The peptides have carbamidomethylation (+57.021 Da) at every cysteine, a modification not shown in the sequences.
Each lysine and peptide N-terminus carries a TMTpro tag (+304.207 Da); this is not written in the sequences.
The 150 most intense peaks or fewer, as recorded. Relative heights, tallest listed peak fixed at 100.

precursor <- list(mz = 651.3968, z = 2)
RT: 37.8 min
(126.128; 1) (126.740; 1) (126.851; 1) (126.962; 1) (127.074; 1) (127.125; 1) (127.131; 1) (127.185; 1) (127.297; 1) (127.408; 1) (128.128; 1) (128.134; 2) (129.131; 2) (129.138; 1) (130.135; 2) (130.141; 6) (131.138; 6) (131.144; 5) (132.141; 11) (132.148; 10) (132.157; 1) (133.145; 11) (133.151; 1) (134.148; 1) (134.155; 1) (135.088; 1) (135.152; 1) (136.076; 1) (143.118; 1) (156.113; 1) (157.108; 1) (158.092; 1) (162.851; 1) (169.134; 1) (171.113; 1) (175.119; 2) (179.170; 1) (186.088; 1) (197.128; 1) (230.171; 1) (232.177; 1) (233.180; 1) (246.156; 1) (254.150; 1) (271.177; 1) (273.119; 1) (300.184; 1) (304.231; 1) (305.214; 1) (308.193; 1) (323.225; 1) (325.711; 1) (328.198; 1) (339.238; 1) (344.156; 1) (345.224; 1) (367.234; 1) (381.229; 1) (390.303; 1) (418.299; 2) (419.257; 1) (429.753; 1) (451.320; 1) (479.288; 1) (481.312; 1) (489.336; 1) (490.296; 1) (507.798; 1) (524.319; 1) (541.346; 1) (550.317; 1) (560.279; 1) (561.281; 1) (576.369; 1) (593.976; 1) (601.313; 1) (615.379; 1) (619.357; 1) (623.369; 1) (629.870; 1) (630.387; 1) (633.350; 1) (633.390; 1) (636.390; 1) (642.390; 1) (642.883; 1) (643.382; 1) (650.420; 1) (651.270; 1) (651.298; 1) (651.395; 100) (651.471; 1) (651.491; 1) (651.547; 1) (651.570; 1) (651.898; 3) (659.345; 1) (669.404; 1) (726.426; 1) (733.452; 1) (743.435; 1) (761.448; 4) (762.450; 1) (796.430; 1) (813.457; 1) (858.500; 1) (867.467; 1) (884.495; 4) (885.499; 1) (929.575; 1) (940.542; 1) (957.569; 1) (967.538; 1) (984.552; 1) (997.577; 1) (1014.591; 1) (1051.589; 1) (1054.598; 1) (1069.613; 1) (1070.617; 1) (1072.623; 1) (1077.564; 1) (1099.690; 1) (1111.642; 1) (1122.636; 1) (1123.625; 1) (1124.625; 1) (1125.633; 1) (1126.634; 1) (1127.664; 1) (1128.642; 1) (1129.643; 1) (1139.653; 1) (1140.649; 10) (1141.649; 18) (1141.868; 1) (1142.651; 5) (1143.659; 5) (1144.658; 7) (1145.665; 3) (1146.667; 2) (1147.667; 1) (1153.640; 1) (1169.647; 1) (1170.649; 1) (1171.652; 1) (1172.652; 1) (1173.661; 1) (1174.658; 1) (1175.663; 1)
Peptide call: LASGQPVGLR, probability 0.99
Formula: C51[13C]7H101N15[15N]2O16
Calculated monoisotopic mass: 1300.7788 Da
Error: +0.2 ppm
Intensity explained: 71%
Cleavages seen: 9 of 9
Organism: Mus musculus
Observed mass: 1300.779 Da
Order taken from the database: none
Assignments: 175.119 [y1], 345.224 [y3], 541.346 [y5], 271.177 [y5^2], 669.404 [y6], 726.426 [y7], 813.457 [y8], 884.495 [y9], 418.299 [b1], 489.336 [b2], 576.369 [b3], 633.390 [b4], 761.448 [b5], 858.500 [b6], 957.569 [b7], 1014.591 [b8], 157.108 [y1-18], 158.092 [y1-17], 328.198 [y3-17], 524.319 [y5-17], 796.430 [y8-17], 867.467 [y9-17], 615.379 [b4-18], 743.435 [b5-18], 940.542 [b7-17], 390.303 [a1], 733.452 [a5], 929.575 [a7], 642.390 [parent-18^2], 642.883 [parent-17^2], 651.395 [parent^2], 254.150 [int. PVG], 273.119 [int. SGQ], 344.156 [int. ASGQ], 367.234 [int. PVGL], 305.214 [whole tag], 126.128 [reporter], 127.125 [reporter], 127.131 [reporter], 128.128 [reporter], 128.134 [reporter], 129.131 [reporter], 129.138 [reporter], 130.135 [reporter], 130.141 [reporter], 131.138 [reporter], 131.144 [reporter], 132.141 [reporter], 132.148 [reporter], 133.145 [reporter], 133.151 [reporter], 134.148 [reporter], 134.155 [reporter], 135.152 [reporter], 643.382 [parent-17^2 13C], 762.450 [b5 13C], 885.499 [y9 13C]

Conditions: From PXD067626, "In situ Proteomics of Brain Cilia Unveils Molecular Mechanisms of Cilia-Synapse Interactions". Derived from Mus musculus. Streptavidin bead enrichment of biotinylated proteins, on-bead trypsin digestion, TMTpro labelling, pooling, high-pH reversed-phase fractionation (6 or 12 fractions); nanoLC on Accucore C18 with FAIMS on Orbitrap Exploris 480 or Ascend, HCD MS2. Sample conditions: extract: streptavidin-enriched biotinylated proteins; fraction: fraction 9. enzyme=trypsin. Acquired with HCD fragmentation.